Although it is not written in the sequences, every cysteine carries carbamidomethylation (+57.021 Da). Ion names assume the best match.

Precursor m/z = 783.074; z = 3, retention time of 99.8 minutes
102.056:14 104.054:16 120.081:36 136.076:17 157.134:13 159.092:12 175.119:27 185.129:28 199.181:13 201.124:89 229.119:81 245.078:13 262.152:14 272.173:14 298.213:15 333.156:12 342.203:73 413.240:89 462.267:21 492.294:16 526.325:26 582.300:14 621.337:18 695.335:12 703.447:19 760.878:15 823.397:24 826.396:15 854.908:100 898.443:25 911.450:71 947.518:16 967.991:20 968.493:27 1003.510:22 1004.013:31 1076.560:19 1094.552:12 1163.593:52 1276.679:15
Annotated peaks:
- y(1)+ +R, 175.119
- y(2)+ +S, 262.152
- y(4)+ +TV, 462.267
- y(6)+ +KL, 703.447
- y(8)+ +ED, 947.518
- y(9)+ +E, 1076.560
- y(10)+ +S, 1163.593
- y(10)++, 582.300
- y(11)+ +L, 1276.679
- y(13)++ +DE, 760.878
- y(14)++ +M, 826.396
- y(15)++ +G, 854.908
- y(16)++ +L, 911.450
- y(17)++ +I, 967.991
- y(18)++ +A, 1003.510
- b(2)+ +DI, 229.119
- b(3)+ +I, 342.203
- b(4)+ +A, 413.240
- b(5)+ +I, 526.325
- a(2)+, 201.124
- internal-IA-CO, 157.134
- internal-IA, 185.129
- internal-DE, 245.078
- internal-IIA, 298.213
- imm. E, 102.056
- imm. M, 104.054
- y(17)++ isotope, 968.493
- y(18)++ isotope, 1004.013
Leading candidate: DIIAILGMDELSEEDKLTVSR
Match confidence: 0.99
Chemical formula: C100H171N25O37S
Monoisotopic mass: 2346.1988 Da
Bond coverage: 15 of 20
Source protein: ATP synthase F(1) complex subunit beta, mitochondrial (ATP5F1B, P06576)
Position in protein: 436-456
Neutral mass: 2346.200 Da
Residues the ladder does not order: D1-I2, D9-E10, E14-D15, K16-L17, T18-V19

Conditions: The sample comes from Homo sapiens. The sample: material: kidney tissue; method: LC-MS/MS, Q Exactive HF. Spectra were acquired by HCD fragmentation.